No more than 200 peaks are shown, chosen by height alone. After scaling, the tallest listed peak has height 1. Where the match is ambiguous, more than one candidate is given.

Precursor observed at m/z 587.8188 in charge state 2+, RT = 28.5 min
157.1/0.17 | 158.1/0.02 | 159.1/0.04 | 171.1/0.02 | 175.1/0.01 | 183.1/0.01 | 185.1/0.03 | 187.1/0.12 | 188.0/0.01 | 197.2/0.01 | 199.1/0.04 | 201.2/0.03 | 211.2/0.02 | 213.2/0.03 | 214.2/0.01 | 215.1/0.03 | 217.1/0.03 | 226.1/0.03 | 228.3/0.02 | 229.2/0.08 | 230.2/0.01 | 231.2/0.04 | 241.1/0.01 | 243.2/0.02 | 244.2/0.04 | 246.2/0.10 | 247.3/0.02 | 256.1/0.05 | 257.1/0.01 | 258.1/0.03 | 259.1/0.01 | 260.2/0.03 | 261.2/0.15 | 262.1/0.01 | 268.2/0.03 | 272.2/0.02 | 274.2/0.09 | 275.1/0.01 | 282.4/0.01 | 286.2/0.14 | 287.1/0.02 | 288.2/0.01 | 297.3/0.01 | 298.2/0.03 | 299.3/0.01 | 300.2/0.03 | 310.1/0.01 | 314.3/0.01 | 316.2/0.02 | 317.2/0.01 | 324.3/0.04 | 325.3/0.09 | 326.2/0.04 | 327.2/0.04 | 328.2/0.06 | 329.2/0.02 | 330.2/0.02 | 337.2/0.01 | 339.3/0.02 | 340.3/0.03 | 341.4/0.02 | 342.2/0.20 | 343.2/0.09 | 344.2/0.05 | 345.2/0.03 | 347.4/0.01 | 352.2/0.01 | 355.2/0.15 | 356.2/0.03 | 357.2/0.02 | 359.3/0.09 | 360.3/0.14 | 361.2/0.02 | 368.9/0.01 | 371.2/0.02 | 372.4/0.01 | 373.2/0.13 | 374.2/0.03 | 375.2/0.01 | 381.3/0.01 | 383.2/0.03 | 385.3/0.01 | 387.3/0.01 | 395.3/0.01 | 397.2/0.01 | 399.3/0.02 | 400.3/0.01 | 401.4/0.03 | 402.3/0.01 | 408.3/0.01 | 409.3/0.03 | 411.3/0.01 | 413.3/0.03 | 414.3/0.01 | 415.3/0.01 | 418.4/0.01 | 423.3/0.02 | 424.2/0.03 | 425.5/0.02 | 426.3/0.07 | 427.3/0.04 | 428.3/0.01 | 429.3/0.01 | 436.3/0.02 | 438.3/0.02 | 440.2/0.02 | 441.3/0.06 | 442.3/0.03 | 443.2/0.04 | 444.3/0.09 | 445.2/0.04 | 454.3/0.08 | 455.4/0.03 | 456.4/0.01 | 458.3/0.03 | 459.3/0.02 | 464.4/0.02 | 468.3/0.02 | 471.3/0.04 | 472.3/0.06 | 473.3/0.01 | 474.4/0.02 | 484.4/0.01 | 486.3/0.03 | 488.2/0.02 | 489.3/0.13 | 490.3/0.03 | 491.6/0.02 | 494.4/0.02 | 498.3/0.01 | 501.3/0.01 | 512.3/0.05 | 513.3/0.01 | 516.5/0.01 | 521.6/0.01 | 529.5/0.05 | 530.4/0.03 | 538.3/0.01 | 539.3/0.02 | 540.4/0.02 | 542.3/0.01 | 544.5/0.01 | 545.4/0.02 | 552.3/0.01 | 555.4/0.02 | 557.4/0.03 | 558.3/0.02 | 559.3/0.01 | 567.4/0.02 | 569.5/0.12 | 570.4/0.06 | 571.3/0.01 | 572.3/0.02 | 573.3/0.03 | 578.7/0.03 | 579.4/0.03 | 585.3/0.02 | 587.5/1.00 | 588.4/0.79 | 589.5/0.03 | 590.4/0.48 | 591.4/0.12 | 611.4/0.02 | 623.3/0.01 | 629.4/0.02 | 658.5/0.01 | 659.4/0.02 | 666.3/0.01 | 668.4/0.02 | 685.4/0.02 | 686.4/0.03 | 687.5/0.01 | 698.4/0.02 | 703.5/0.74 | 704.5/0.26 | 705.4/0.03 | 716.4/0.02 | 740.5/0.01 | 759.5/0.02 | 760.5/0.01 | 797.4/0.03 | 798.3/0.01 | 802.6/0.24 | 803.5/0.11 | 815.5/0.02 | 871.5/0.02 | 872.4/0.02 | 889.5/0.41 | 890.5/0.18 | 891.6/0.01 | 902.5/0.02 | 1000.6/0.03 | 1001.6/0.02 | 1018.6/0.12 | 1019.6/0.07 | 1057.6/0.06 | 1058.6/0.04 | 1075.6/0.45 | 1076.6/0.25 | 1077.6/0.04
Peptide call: VGESVITEVNK
Match confidence: very strong
PTMs: none | Monoisotopic mass: 1173.6241 Da | Precursor mass error: -0.9 ppm | Bond coverage: 9 of 10
What each peak is: 261.2 [y(2)], 360.3 [y(3)], 489.3 [y(4)], 590.4 [y(5)], 703.5 [y(6)], 802.6 [y(7)], 889.5 [y(8)], 1018.6 [y(9)], 1075.6 [y(10)], 157.1 [b(2)], 286.2 [b(3)], 373.2 [b(4)], 472.3 [b(5)], 585.3 [b(6)], 815.5 [b(8)], 243.2 [y(2)-18], 244.2 [y(2)-17], 342.2 [y(3)-18], 471.3 [y(4)-18], 572.3 [y(5)-18], 573.3 [y(5)-17], 685.4 [y(6)-18], 871.5 [y(8)-18], 1057.6 [y(10)-18], 268.2 [b(3)-18], 355.2 [b(4)-18], 454.3 [b(5)-18], 567.4 [b(6)-18], 668.4 [b(7)-18], 797.4 [b(8)-18], 444.3 [a(5)], 356.2 [b(4)-18 M+1], 361.2 [y(3) M+1], 374.2 [b(4) M+1], 455.4 [b(5)-18 M+1], 473.3 [b(5) M+1], 490.3 [y(4) M+1], 591.4 [y(5) M+1], 704.5 [y(6) M+1], 798.3 [b(8)-18 M+1], 803.5 [y(7) M+1], 890.5 [y(8) M+1], 1019.6 [y(9) M+1], 1076.6 [y(10) M+1]

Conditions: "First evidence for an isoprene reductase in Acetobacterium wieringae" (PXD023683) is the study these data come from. Experimental condition: organism: enrichment culture (Acetobacterium wieringae and Comamonas sp.); material: cells; medium: H2/bicarbonate minimal medium; treatment: no isoprene; time: 10 days. Proteins were digested with trypsin. Run on Orbitrap Fusion Lumos, fragmented with HCD. Fragment masses are of low resolution, good to about 0.5 m/z.